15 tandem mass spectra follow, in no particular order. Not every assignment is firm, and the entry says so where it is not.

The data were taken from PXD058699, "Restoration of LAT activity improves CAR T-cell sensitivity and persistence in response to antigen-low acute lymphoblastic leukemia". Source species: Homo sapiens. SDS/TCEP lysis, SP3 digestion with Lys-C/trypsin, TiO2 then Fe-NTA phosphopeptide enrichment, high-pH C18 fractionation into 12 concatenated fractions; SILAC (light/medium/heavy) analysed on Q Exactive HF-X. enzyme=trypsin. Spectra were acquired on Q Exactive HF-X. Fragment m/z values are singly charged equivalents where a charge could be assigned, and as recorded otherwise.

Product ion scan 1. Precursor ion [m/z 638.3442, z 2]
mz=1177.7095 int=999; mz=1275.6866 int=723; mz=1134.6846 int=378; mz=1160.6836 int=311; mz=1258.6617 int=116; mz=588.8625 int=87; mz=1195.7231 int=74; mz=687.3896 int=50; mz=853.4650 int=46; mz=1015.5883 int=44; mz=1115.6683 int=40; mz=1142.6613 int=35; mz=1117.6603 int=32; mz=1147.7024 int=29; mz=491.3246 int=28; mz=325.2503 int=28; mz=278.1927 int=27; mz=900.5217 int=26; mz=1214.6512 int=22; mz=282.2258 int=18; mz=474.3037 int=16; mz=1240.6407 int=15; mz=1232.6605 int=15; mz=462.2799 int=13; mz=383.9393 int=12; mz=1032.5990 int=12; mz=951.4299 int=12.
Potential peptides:
#1 R(+6)R(+6)PS(ph)PQPSPR(+6) (fairly high)
Chemical formula: C31[13C]18H85N20O17P; Mass error: -0.4 ppm; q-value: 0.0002; Taxon: Homo sapiens
Labelled peaks: prec = 1275.69; y6 = 687.39; y8-98 = 853.47; y9-98 = 1015.59; b4-98 = 491.32; b2 = 325.25; y2 = 278.19; b8-98 = 900.52; y4 = 462.28

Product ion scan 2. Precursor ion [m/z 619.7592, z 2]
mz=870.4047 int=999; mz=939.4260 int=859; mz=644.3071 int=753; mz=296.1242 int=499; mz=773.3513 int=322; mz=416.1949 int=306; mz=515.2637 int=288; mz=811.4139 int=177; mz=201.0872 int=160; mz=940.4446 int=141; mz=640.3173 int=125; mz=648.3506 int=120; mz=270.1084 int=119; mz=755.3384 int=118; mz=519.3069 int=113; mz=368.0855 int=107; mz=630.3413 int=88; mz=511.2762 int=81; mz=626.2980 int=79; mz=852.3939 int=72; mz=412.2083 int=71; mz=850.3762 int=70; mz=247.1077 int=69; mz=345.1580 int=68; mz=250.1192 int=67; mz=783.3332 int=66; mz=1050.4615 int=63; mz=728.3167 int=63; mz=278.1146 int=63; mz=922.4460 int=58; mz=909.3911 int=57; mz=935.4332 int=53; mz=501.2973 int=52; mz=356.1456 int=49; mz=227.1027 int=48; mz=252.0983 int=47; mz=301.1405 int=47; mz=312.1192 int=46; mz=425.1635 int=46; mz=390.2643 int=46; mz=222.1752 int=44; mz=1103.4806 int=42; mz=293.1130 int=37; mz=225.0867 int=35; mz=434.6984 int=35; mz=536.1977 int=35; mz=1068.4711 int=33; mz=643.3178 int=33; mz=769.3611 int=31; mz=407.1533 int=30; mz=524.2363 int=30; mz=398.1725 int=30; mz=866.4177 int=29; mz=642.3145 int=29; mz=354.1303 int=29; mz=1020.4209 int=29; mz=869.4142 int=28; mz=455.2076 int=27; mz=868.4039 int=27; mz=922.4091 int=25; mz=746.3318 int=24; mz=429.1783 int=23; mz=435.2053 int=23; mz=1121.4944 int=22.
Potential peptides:
#1 EAEYEES(ph)VAK(+4) (fairly high)
Chemical formula: C49H72[2H]4N11O24P; Mass error: -1.2 ppm; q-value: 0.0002; Taxon: Homo sapiens
Labelled peaks: y7-98 = 811.41; b2 = 201.09; y6-98 = 648.35; y5-98 = 519.31; y6-18 = 728.32; y7 = 909.39; b3-18 = 312.12; y4-98 = 390.26; y2 = 222.18; y8-18 = 1020.42; y6 = 746.33

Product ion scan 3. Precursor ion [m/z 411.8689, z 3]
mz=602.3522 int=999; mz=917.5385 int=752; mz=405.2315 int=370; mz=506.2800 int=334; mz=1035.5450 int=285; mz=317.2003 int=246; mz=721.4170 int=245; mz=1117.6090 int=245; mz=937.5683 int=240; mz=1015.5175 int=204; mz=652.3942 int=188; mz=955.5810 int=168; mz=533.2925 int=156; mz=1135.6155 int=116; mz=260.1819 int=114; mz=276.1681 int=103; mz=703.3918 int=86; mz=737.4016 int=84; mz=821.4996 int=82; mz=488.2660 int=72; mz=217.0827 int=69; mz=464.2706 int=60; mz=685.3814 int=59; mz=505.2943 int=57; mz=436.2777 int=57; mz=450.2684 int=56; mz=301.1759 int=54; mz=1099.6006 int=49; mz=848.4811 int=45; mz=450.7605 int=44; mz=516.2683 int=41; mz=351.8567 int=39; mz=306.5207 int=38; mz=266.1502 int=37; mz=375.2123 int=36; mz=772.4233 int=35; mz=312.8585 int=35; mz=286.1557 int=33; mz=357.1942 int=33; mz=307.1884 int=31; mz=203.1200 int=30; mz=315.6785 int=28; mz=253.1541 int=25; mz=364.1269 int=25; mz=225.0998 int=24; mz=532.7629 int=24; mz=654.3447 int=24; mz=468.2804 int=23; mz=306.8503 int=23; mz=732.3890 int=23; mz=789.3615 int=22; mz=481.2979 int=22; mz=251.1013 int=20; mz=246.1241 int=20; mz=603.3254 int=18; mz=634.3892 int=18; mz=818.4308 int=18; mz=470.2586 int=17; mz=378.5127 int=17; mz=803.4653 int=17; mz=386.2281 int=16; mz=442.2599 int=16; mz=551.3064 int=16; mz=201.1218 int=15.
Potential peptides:
#1 R(+6)PGFS(ph)PTSHR(+6) (high)
Chemical formula: C37[13C]12H77N18O17P; Mass error: -0.5 ppm; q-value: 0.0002; Taxon: Homo sapiens
Labelled peaks: y3 = 405.23; y4 = 506.28; b3 = 317.20; b5-98 = 533.29; b2 = 260.18; y4-18 = 488.27; b4 = 464.27; a4 = 436.28; y2-17 = 301.18; y3^2 = 203.12; b6-98^2 = 315.68; y5 = 603.33; b8-98 = 818.43

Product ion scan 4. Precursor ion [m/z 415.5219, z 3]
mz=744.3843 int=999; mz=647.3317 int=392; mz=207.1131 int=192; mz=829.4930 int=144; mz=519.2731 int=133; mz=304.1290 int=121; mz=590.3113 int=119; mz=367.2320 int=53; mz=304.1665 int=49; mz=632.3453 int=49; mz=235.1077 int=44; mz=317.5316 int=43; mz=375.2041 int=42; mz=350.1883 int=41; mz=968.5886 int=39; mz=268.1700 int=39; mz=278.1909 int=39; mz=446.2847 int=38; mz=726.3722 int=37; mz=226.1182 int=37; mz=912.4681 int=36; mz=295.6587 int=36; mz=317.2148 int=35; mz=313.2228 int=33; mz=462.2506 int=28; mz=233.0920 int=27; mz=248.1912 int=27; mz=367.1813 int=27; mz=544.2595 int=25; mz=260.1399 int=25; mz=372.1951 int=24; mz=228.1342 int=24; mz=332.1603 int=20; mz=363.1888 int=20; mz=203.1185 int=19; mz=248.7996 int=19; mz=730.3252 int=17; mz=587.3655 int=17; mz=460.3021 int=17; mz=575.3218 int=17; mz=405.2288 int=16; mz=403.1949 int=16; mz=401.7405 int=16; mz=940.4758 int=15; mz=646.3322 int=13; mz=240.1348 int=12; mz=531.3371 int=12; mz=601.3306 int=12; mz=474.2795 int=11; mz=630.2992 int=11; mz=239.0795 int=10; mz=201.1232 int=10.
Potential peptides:
#1 AYS(ph)VPGAGGHSR(+6) (high)
Chemical formula: C43[13C]6H76N17O19P; Mass error: -0.3 ppm; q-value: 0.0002
Labelled peaks: y8 = 744.38; y7 = 647.33; a2 = 207.11; y5 = 519.27; b3-98 = 304.13; y6 = 590.31; b2 = 235.11; y2 = 268.17; y8-18 = 726.37; int(PGA) = 226.12; y10-98 = 912.47; y6^2 = 295.66; y4 = 462.25; y5^2 = 260.14; y3^2 = 203.12; y3 = 405.23; b4-98 = 403.19; y7-17 = 630.30

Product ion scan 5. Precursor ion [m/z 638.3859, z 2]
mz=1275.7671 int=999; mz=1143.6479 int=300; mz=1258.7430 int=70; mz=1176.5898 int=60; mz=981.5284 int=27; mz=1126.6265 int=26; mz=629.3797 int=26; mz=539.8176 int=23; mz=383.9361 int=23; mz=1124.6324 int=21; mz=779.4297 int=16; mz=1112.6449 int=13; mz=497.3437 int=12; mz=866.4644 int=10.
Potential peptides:
#1 R(+6)K(+4)PEEESPR(+6)K(+4) (fairly high)
Chemical formula: C40[13C]12H82[2H]8N18O18; Mass error: -1.0 ppm; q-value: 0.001; Taxon: Homo sapiens
Labelled peaks: prec = 1275.77; y8 = 981.53; prec-18^2 = 629.38; b6 = 779.43; y4 = 497.34; b7 = 866.46

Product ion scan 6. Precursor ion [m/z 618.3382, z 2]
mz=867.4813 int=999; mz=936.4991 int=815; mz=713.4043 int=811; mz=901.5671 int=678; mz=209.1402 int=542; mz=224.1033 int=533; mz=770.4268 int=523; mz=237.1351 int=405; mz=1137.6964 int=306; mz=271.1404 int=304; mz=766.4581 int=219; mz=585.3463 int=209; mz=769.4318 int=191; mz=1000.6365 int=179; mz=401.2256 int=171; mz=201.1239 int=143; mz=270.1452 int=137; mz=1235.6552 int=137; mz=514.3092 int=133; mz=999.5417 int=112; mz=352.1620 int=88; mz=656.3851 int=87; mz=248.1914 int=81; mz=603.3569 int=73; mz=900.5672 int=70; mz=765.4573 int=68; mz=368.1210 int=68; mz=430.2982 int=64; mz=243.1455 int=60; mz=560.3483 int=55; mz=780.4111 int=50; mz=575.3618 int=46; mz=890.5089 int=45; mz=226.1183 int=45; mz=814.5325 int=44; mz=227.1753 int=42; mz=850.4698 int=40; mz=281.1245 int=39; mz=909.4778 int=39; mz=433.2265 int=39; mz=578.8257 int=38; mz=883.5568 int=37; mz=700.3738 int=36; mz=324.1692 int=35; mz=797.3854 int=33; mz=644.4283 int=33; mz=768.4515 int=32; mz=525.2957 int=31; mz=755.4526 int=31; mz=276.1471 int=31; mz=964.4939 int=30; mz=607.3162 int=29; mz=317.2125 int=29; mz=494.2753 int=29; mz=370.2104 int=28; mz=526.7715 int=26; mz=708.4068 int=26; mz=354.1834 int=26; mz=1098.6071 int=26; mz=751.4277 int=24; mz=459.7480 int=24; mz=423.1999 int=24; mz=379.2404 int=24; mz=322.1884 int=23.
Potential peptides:
#1 HVSGITLLS(ph)PK(+4) (fairly high)
Chemical formula: C52H87[2H]4N14O18P; Mass error: -0.5 ppm; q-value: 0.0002; Taxon: Homo sapiens
Labelled peaks: y9-98 = 901.57; a2 = 209.14; b2 = 237.14; y10-98 = 1000.64; y9 = 999.54; y2 = 248.19; y4-98 = 430.30; b9-98 = 890.51; y8-98 = 814.53; b3 = 324.17; y6-98 = 644.43; y3-98 = 317.21; b5 = 494.28; b7 = 708.41; y10 = 1098.61

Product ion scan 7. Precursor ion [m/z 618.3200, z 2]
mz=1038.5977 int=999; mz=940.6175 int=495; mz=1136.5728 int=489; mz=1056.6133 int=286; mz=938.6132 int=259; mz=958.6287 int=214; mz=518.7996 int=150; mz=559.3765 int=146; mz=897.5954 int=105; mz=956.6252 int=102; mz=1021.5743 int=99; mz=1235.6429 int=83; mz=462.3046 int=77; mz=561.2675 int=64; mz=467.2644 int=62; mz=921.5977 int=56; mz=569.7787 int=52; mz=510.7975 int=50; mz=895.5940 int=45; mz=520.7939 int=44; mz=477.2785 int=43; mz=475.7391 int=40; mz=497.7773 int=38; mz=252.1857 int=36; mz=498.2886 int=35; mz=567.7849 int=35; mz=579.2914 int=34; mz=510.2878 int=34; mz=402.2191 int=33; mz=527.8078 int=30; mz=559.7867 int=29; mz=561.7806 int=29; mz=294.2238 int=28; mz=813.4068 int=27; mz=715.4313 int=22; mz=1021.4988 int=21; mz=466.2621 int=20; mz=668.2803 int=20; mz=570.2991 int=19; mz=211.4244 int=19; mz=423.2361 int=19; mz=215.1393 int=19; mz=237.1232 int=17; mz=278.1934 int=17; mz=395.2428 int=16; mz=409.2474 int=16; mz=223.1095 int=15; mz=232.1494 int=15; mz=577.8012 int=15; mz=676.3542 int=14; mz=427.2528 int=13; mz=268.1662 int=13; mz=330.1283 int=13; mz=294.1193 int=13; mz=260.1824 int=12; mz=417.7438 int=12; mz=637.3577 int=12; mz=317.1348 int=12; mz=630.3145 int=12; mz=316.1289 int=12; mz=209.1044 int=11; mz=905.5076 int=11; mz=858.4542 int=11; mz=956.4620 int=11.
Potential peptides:
#1 ITAHSS(ph)PPLTK(+4) (low)
#2 ITAHS(ph)SPPLTK(+4) (low)
Taxon: Homo sapiens
Labelled peaks for the first candidate: y5 = 559.38; prec = 1235.64; y8^2 = 475.74; y2 = 252.19; b6-98 = 579.29; y10^2 = 561.78; y7 = 813.41; y7-98 = 715.43; y9 = 1021.50; b4 = 423.24; b2 = 215.14; a4 = 395.24; b3-18 = 268.17; b6-18^2 = 330.13

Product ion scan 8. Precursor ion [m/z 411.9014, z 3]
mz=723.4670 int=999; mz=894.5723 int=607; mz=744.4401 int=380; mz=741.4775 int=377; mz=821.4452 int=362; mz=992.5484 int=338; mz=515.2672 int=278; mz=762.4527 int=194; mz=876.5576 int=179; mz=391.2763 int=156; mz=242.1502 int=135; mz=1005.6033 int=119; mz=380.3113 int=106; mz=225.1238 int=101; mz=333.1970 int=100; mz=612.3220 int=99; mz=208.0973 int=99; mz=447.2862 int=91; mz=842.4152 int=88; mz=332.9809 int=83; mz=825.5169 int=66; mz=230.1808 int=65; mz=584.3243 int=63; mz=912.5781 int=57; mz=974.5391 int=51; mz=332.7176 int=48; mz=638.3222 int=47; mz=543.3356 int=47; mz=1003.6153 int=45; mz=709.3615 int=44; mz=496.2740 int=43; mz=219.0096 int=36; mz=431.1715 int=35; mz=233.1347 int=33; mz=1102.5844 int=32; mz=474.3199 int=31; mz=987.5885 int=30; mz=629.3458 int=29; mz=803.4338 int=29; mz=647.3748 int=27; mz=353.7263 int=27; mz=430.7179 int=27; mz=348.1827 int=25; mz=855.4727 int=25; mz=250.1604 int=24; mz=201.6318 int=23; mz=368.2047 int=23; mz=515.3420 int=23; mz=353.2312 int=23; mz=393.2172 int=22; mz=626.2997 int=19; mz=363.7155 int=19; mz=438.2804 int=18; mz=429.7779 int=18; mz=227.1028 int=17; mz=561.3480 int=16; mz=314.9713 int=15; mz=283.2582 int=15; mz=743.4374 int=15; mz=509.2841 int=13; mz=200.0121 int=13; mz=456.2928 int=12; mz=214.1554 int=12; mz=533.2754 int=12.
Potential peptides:
#1 LQPER(+6)GS(ph)PK(+4)K(+4) (very low)
Labelled peaks: y8-98 = 894.57; y8 = 992.55; b2 = 242.15; y3 = 380.31; b2-17 = 225.12; y8-18 = 974.54; y9-18 = 1102.58; y2 = 283.26; a2 = 214.16; b9-18^2 = 533.28

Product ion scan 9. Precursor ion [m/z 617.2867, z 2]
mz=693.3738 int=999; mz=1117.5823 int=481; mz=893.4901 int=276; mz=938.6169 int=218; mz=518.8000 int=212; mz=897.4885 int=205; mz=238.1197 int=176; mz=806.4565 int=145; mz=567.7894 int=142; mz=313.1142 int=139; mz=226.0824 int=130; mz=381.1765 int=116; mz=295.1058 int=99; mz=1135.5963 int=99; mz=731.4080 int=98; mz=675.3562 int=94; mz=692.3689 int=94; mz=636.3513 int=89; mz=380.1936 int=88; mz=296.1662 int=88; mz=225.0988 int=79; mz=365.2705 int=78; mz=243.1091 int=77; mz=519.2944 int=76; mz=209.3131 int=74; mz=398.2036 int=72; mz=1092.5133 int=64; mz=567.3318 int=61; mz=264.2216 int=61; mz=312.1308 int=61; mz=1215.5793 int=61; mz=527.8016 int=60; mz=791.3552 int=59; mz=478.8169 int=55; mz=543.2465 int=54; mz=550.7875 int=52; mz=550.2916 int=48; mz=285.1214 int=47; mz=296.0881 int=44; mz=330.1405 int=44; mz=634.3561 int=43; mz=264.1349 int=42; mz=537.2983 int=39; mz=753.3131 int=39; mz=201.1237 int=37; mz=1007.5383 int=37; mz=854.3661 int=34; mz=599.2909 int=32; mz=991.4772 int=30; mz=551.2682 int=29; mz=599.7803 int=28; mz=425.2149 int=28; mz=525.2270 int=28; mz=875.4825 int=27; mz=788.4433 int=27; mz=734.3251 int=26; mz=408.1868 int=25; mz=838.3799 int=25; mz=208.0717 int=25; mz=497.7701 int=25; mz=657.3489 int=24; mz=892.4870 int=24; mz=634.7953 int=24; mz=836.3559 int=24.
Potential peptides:
#1 QNSLGS(ph)SDTLK(+4) (fairly high)
Chemical formula: C46H77[2H]4N14O23P; Mass error: +0.1 ppm; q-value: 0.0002; Taxon: Homo sapiens
Labelled peaks: y7-98 = 693.37; y9-98 = 893.49; y8-98 = 806.46; b3-17 = 313.11; b2-17 = 226.08; y6-98 = 636.35; b2-18 = 225.10; y3 = 365.27; b2 = 243.11; y5 = 567.33; y2 = 264.22; b3-18 = 312.13; y7 = 791.36; y5-17 = 550.29; b3 = 330.14; int(SL) = 201.12; y10-98 = 1007.54; y9 = 991.48; b4-18 = 425.21; y6 = 734.33

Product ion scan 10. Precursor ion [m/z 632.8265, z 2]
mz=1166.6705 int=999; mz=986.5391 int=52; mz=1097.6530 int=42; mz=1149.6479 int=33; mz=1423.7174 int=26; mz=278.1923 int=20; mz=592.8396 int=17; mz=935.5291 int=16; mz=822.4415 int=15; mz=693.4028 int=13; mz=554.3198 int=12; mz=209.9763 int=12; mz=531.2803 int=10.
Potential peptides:
#1 S(ph)R(+6)IEQGIVDR(+6) (fairly high)
Chemical formula: C36[13C]12H86N17O20P; Mass error: +0.7 ppm; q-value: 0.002; Taxon: Homo sapiens
Labelled peaks: b9-98 = 986.54; y9 = 1097.65; y8 = 935.53; y7 = 822.44; y6 = 693.40

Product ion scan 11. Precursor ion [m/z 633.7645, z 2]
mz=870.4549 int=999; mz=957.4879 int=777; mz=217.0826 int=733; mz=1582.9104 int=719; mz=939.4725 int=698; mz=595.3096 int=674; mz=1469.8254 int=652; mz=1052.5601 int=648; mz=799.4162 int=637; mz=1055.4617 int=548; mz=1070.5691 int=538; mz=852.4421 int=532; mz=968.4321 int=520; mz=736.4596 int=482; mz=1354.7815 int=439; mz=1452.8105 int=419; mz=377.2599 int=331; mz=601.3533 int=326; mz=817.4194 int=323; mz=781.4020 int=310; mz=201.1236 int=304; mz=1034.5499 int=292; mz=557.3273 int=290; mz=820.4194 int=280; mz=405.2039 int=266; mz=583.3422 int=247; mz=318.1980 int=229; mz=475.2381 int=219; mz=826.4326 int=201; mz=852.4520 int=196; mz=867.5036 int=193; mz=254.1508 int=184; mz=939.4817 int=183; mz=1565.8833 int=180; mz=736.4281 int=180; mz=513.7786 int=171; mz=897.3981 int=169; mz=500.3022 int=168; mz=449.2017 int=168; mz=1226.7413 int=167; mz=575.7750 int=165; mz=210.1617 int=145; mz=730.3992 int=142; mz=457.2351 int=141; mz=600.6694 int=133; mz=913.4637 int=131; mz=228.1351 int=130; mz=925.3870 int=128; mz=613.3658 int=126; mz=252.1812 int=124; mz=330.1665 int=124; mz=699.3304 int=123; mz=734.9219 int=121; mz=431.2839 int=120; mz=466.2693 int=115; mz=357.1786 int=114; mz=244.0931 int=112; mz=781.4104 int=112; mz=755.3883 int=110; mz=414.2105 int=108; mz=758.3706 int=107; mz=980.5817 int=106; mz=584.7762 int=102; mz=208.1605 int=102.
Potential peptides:
#1 LSAS(ph)ETS(ph)LHR(+6) (fairly high)
#2 LSAS(ph)ET(ph)SLHR(+6) (very low)
Chemical formula: C39[13C]6H79N15O23P2; Mass error: -0.4 ppm; Taxon: Homo sapiens
Labelled peaks for the first candidate: y9-98 = 1055.46; y8-98 = 968.43; y5-98 = 601.35; b2 = 201.12; y2 = 318.20; b3-18 = 254.15; y7-98 = 897.40; y4-98 = 500.30; y7-98^2 = 449.20; y6-98 = 730.40; y5 = 699.33; y3 = 431.28; prec-98^2 = 584.78

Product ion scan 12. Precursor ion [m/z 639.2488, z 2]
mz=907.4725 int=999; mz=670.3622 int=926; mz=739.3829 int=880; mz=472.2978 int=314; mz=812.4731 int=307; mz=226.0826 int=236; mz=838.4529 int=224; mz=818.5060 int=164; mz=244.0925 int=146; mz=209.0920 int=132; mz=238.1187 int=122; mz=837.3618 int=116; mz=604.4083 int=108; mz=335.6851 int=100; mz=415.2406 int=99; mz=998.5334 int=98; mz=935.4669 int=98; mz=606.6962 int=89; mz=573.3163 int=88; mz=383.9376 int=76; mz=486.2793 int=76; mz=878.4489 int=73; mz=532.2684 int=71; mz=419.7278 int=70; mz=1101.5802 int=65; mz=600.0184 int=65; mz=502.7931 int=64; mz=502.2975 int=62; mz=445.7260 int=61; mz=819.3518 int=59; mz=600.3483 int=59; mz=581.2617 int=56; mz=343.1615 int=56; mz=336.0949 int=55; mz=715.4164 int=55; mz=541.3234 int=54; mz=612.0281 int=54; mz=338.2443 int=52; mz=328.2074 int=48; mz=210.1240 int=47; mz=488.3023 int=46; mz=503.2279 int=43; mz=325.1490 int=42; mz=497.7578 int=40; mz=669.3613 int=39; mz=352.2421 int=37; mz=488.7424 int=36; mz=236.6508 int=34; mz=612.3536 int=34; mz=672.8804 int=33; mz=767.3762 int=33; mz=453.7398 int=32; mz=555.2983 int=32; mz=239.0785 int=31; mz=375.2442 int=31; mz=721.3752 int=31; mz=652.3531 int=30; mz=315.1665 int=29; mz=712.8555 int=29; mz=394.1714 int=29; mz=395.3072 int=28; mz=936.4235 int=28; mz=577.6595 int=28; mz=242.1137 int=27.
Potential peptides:
#1 SSS(ph)VS(ph)PSASFR(+6) (low)
#2 SS(ph)SVS(ph)PSASFR(+6) (very low)
#3 S(ph)SSVS(ph)PSASFR(+6) (very low)
Taxon: Homo sapiens
Labelled peaks for the first candidate: y6 = 670.36; y7-98 = 739.38; y8-98 = 838.45; b3-98 = 244.09; y7 = 837.36; y6^2 = 335.69; y3 = 415.24; y5 = 573.32; y4 = 486.28; y8-98^2 = 419.73; y7-18 = 819.35; b4-98 = 343.16; y2 = 328.21; y9-98^2 = 503.23; y5-18 = 555.30; y6-18 = 652.35; y8 = 936.42

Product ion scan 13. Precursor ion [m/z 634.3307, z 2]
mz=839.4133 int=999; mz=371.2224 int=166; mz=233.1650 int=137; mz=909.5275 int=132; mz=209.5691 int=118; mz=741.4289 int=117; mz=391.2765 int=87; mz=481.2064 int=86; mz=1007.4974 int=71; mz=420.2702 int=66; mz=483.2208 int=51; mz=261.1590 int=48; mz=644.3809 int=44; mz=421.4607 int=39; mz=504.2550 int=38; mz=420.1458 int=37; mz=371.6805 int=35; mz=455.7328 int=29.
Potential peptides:
#1 FIPAPPSS(ph)PLR(+6) (medium)
#2 FIPAPPS(ph)SPLR(+6) (very low)
Taxon: Homo sapiens
Labelled peaks for the first candidate: y7 = 839.41; y7-98^2 = 371.22; a2 = 233.17; y9-98 = 909.53; y7-98 = 741.43; y3 = 391.28; y9 = 1007.50; b2 = 261.16; y6-98 = 644.38; y9^2 = 504.26; y6^2 = 371.68; y8^2 = 455.73

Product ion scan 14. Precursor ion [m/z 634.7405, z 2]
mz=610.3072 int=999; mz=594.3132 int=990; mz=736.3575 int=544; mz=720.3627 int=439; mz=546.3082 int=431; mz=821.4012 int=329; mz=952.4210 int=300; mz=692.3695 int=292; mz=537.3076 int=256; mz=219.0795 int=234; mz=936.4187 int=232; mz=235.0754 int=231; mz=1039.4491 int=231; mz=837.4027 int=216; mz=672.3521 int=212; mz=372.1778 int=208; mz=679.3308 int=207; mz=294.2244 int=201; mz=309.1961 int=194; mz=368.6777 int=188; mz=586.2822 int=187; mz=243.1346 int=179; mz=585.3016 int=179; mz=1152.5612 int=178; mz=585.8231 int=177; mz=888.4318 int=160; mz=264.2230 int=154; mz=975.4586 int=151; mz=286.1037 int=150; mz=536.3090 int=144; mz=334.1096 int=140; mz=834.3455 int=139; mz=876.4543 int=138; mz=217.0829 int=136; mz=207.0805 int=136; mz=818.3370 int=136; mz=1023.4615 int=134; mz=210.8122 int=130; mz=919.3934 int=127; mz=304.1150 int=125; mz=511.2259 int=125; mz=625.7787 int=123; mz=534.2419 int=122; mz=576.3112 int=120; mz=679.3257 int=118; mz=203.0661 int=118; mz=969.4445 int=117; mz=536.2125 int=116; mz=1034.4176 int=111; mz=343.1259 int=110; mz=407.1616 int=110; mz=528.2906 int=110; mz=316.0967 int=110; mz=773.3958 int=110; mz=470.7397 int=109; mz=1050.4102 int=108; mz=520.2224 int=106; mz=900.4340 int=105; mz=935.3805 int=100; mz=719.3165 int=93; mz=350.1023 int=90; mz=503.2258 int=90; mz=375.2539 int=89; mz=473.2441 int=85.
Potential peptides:
#1 MSDTGS(ph)PGM(ox)QR(+6) (fairly high)
#2 M(ox)SDTGS(ph)PGMQR(+6) (very low)
Chemical formula: C38[13C]6H76N15O22PS2; Mass error: -0.4 ppm; Taxon: Homo sapiens
Labelled peaks for the first candidate: y5 = 610.31; y7-98 = 736.36; y5-64 = 546.31; y9-98 = 952.42; b2 = 219.08; y10-98 = 1039.45; y8-98 = 837.40; y6-98 = 679.33; y2 = 309.20; y7-98^2 = 368.68; int(SDT-18) = 286.10; b3 = 334.11; int(SDT) = 304.12; b3-18 = 316.10; y9 = 1050.41; y10-98^2 = 520.22; y8 = 935.38

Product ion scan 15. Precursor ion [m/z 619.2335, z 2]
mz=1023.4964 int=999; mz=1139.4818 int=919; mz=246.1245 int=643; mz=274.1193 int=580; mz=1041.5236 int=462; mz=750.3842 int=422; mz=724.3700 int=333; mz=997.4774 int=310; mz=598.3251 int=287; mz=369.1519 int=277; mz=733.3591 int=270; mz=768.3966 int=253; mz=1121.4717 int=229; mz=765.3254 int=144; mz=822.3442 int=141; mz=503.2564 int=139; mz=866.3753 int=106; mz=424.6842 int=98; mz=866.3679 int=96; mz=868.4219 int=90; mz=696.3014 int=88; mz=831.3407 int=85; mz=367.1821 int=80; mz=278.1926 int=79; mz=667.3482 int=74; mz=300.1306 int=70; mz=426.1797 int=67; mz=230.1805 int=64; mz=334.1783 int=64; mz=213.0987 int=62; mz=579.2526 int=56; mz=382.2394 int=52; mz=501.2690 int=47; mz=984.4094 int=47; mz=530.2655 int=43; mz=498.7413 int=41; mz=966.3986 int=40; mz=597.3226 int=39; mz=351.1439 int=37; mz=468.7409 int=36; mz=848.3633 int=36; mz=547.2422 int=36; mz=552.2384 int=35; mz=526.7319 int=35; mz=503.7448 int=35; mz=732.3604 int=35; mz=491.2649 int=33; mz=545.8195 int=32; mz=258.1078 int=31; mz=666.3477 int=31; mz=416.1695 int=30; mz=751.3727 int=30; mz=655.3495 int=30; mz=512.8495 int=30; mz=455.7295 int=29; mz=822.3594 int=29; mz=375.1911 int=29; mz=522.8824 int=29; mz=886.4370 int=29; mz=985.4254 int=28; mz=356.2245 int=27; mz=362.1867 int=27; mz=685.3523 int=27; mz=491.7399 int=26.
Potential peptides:
#1 SWTS(ph)PK(+4)S(ph)SGH (low)
#2 SWT(ph)SPK(+4)S(ph)SGH (very low)
#3 SWTS(ph)PK(+4)SS(ph)GH (very low)
Taxon: Homo sapiens
Labelled peaks for the first candidate: a2 = 246.12; b2 = 274.12; y6-98 = 598.33; y4-98 = 369.15; y7-98 = 765.33; y8-98 = 866.37; y6 = 696.30; y3 = 300.13; y2 = 213.10; y5-98 = 501.27; b9-98 = 984.41; y9-98^2 = 526.73